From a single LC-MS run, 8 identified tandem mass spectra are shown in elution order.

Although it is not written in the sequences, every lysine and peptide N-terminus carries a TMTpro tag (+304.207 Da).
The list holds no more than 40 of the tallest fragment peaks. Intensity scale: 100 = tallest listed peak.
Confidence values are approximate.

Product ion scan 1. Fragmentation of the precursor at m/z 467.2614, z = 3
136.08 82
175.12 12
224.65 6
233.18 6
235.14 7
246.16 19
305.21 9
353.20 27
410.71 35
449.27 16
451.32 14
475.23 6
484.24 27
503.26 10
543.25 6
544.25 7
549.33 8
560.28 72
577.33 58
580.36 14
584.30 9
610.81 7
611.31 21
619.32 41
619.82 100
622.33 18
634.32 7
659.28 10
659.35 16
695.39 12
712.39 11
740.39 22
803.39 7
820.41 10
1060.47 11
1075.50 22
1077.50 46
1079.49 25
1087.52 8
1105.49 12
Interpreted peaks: 580.36 y2 | 451.32 y1 | 695.39 y3 | 820.41 b5 | 305.21 cleaved tag
Ranked matches: {"VGM[+15.9949]PDEK": "90%"}
Modified residues: oxidation on M3 | Monoisotopic mass: 1398.7674 Da | Error: -3.6 ppm | Cleavages seen: 3 of 6 | Precursor neutral mass: 1398.762 Da

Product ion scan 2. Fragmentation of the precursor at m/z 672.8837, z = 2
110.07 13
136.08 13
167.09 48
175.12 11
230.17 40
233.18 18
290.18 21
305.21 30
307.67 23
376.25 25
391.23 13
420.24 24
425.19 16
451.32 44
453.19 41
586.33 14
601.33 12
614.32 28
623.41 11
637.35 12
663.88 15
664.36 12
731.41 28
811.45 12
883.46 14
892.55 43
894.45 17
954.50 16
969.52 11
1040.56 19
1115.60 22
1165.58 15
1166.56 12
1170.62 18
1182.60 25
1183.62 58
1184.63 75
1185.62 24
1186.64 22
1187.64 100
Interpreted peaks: 451.32 y1 | 305.21 cleaved tag | 376.25 b1 | 894.45 b7 | 663.88 precursor-H2O 2+ | 811.45 y5 | 969.52 y7
Ranked matches: {"AASSSGEK": "90%"}
Modified residues: only the fixed ones | Monoisotopic mass: 1343.7542 Da | Error: -1.0 ppm | Cleavages seen: 3 of 7 | Precursor neutral mass: 1343.753 Da

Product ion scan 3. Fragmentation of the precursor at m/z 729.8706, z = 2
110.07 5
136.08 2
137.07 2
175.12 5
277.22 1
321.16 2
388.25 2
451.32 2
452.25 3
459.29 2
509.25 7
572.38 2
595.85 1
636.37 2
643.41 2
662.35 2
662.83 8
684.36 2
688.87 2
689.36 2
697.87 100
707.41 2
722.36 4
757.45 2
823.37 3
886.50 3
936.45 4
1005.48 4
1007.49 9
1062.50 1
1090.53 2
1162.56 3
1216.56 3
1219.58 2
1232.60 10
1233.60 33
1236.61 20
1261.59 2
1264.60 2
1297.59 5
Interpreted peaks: 697.87 precursor-CH4SO 2+ | 1007.49 y9 | 509.25 y4 | 175.12 y1 | 936.45 y8 | 886.50 b6-CH4SO | 823.37 y7 | 452.25 b1 | 136.08 imm Y | 643.41 b4-CH4SO | 572.38 b3-CH4SO | 321.16 y2-NH3 | 707.41 b4 | 459.29 b2-CH4SO | 757.45 b5-CH4SO | 636.37 b3
Ranked matches: {"M[+15.9949]ALANEGNYR": "90%"}
Modified residues: oxidation on M1 | Monoisotopic mass: 1457.7258 Da | Error: +0.6 ppm | Cleavages seen: 6 of 9 | Precursor neutral mass: 1457.727 Da

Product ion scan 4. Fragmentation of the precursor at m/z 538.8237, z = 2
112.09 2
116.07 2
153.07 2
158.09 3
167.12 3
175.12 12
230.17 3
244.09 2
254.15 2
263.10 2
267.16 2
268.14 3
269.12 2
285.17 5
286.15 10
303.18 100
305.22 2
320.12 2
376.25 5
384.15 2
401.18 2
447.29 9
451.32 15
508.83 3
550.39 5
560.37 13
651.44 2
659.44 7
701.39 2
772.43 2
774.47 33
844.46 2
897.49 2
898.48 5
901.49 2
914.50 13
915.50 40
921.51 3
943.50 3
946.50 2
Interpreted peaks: 303.18 y2 | 774.47 b5 | 560.37 b3 | 175.12 y1 | 286.15 y2-NH3 | 447.29 b2 | 659.44 b4 | 285.17 y2-H2O | 376.25 b1 | 158.09 y1-NH3 | 112.09 imm R-NH3 | 701.39 y6 | 244.09 internal-DQ | 401.18 y3-NH3 | 305.22 cleaved tag
Ranked matches: {"AALVDQR": "99%"}
Modified residues: only the fixed ones | Monoisotopic mass: 1075.6310 Da | Error: +1.7 ppm | Cleavages seen: 6 of 6 | Precursor neutral mass: 1075.633 Da

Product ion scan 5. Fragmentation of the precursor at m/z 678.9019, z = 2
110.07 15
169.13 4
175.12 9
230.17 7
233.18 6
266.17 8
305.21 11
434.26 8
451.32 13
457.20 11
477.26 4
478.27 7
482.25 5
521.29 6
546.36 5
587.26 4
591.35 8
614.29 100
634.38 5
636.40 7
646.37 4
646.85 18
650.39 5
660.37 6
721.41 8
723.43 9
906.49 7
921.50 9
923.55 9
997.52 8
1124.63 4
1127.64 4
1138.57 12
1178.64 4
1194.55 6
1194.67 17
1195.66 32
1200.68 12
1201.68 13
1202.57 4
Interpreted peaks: 451.32 y1 | 305.21 cleaved tag | 723.43 y4 | 923.55 y6 | 721.41 b4 | 434.26 b1 | 636.40 y3 | 906.49 b6 | 521.29 b2 | 634.38 b3
Ranked matches: {"ESLSGQK": "95%"}
Modified residues: only the fixed ones | Monoisotopic mass: 1355.7906 Da | Error: -1.0 ppm | Cleavages seen: 5 of 6 | Precursor neutral mass: 1355.789 Da

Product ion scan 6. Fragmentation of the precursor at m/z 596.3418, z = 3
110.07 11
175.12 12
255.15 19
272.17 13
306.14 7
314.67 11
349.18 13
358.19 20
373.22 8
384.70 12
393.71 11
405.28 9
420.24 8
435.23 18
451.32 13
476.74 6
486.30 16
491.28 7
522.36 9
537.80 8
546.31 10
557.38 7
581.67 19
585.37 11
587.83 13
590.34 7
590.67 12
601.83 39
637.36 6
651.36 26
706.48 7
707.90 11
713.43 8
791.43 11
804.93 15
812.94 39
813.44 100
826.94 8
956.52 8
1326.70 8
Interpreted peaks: 601.83 b7 2+ | 651.36 b8 2+ | 255.15 y2-NH3 | 486.30 y4 | 272.17 y2 | 590.67 precursor-NH3 3+ | 175.12 y1 | 585.37 y5 | 707.90 b9 2+ | 373.22 y3 | 1326.70 y11 | 537.80 b6 2+ | 956.52 y8 | 713.43 y6 | 590.34 precursor-H2O 3+ | 557.38 b2-NH3
Ranked matches: {"RLQEENQVITPR": "99%"}
Modified residues: only the fixed ones | Monoisotopic mass: 1786.0022 Da | Error: +0.8 ppm | Cleavages seen: 8 of 11 | Precursor neutral mass: 1786.004 Da

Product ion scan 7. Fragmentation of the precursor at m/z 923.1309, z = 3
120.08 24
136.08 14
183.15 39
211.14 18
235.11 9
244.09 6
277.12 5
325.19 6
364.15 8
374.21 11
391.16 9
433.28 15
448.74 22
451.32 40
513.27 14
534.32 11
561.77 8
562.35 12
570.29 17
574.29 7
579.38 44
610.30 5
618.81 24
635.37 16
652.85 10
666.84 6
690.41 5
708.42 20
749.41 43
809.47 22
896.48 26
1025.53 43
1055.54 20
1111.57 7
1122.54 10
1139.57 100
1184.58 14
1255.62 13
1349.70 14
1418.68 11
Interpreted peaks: 1139.57 b7 | 579.38 y2 | 749.41 b4 | 1025.53 b6 | 451.32 y1 | 183.15 internal-PI-CO | 896.48 b5 | 120.08 imm F | 809.47 y4 | 708.42 y3 | 1055.54 y6 | 211.14 internal-PI | 635.37 b3 | 433.28 b1 | 1349.70 b9 | 136.08 imm Y | 1184.58 y7 | 1255.62 y8 | 562.35 y2-NH3 | 1418.68 y9 | 534.32 b2 | 374.21 internal-PIY | 1122.54 b7-NH3 | 235.11 internal-YA | 391.16 internal-NFE | 364.15 internal-YAE | 1111.57 a7 | 574.29 internal-PIYAE | 244.09 internal-EN | 325.19 internal-NPI | 277.12 internal-FE | 690.41 y3-H2O
Ranked matches: {"QTTNFENPIYAEMDTEQK": "99%"}
Modified residues: only the fixed ones | Monoisotopic mass: 2766.3668 Da | Error: +1.5 ppm | Cleavages seen: 15 of 17 | Precursor neutral mass: 2766.371 Da

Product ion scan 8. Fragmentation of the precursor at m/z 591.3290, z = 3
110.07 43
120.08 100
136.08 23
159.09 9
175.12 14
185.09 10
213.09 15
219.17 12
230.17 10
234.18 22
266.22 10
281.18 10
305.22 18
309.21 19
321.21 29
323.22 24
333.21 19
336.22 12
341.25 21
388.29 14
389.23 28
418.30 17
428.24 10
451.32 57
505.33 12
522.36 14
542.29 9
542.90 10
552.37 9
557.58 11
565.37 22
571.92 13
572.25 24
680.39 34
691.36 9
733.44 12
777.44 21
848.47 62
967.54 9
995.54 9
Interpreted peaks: 120.08 imm F | 848.47 b5 | 451.32 y1 | 680.39 y3 | 389.23 y4 2+ | 565.37 y2 | 777.44 y4 | 305.22 cleaved tag | 418.30 b1 | 213.09 internal-PD | 505.33 b2 | 733.44 b4 | 185.09 internal-PD-CO | 995.54 b6 | 967.54 a6
Ranked matches: {"LSLDDFPDNK": "99%"}
Modified residues: only the fixed ones | Monoisotopic mass: 1770.9649 Da | Error: +0.1 ppm | Cleavages seen: 8 of 9 | Precursor neutral mass: 1770.965 Da

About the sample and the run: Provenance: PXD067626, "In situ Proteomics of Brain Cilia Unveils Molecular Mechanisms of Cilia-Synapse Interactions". Species of origin: Mus musculus. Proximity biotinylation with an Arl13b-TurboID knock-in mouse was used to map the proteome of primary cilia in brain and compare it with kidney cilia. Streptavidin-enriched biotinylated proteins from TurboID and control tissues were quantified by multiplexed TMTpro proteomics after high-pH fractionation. Sample details: extract: streptavidin-enriched biotinylated proteins; fraction: fraction 4. The proteins had been digested by trypsin. Ion dissociation was performed by HCD.